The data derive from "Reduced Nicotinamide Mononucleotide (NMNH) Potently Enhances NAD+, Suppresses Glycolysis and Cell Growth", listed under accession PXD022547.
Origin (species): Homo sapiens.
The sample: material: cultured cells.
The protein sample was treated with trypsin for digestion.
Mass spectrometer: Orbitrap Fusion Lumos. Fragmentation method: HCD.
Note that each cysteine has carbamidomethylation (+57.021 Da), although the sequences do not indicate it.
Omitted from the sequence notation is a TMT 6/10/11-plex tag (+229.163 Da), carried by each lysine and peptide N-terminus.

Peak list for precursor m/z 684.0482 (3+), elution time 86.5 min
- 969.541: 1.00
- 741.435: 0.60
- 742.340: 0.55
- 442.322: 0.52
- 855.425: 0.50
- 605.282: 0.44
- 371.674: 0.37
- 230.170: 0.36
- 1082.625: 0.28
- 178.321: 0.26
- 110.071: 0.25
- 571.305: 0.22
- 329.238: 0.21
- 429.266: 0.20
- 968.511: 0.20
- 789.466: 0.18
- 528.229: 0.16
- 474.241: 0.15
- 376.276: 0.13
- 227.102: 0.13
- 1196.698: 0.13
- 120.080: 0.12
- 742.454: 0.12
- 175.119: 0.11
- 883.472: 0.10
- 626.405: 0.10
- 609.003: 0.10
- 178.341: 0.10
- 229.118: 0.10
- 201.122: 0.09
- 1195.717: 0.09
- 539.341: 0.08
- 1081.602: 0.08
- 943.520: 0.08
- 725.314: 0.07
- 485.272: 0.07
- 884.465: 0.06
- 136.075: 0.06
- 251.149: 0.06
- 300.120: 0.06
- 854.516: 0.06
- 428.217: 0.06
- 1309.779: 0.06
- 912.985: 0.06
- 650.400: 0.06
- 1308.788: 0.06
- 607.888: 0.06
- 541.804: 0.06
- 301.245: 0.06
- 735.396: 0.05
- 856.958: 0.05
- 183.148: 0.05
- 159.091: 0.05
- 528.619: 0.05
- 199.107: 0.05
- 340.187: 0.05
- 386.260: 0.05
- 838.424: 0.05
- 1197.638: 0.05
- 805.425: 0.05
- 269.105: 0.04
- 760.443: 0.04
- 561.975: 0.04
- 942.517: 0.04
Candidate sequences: {"VLPSDLDLLLHMNNAR": "confident, 99%"}
Modifications: only the fixed ones
Calculated monoisotopic mass: 2049.1244 Da
Backbone bonds with an ion: 12 of 15
Order not shown by the fragments: P3-S4, N13-A15
Matched peaks:
- 969.541: 1.00 "b7"
- 741.435: 0.60 "b5"
- 742.340: 0.55 "y6"
- 442.322: 0.52 "b2"
- 855.425: 0.50 "y7"
- 605.282: 0.44 "y5"
- 371.674: 0.37 "y6++"
- 230.170: 0.36 "cleaved tag"
- 1082.625: 0.28 "b8"
- 178.321: 0.26 "?"
- 110.071: 0.25 "imm(H)"
- 571.305: 0.22 "?"
- 329.238: 0.21 "b1"
- 429.266: 0.20 "?"
- 968.511: 0.20 "y8"
- 789.466: 0.18 "?"
- 528.229: 0.16 "int. PSDLD"
- 474.241: 0.15 "y4"
- 376.276: 0.13 "?"
- 227.102: 0.13 "?"
- 1196.698: 0.13 "?"
- 120.080: 0.12 "?"
- 742.454: 0.12 "?"
- 175.119: 0.11 "y1"
- 883.472: 0.10 "?"
- 626.405: 0.10 "b4"
- 609.003: 0.10 "?"
- 178.341: 0.10 "?"
- 229.118: 0.10 "int. DL"
- 201.122: 0.09 "int. DL-CO"
- 1195.717: 0.09 "b9"
- 539.341: 0.08 "?"
- 1081.602: 0.08 "y9"
- 943.520: 0.08 "?"
- 725.314: 0.07 "y6-NH3"
- 485.272: 0.07 "?"
- 884.465: 0.06 "?"
- 136.075: 0.06 "?"
- 251.149: 0.06 "int. LH"
- 300.120: 0.06 "int. PSD"
- 854.516: 0.06 "b6"
- 428.217: 0.06 "y7++"
- 1309.779: 0.06 "?"
- 912.985: 0.06 "?"
- 650.400: 0.06 "?"
- 1308.788: 0.06 "b10"
- 607.888: 0.06 "?"
- 541.804: 0.06 "?"
- 301.245: 0.06 "a1"
- 735.396: 0.05 "?"
- 856.958: 0.05 "?"
- 183.148: 0.05 "?"
- 159.091: 0.05 "?"
- 528.619: 0.05 "?"
- 199.107: 0.05 "?"
- 340.187: 0.05 "?"
- 386.260: 0.05 "?"
- 838.424: 0.05 "?"
- 1197.638: 0.05 "?"
- 805.425: 0.05 "?"
- 269.105: 0.04 "int. HM"
- 760.443: 0.04 "?"
- 561.975: 0.04 "?"
- 942.517: 0.04 "?"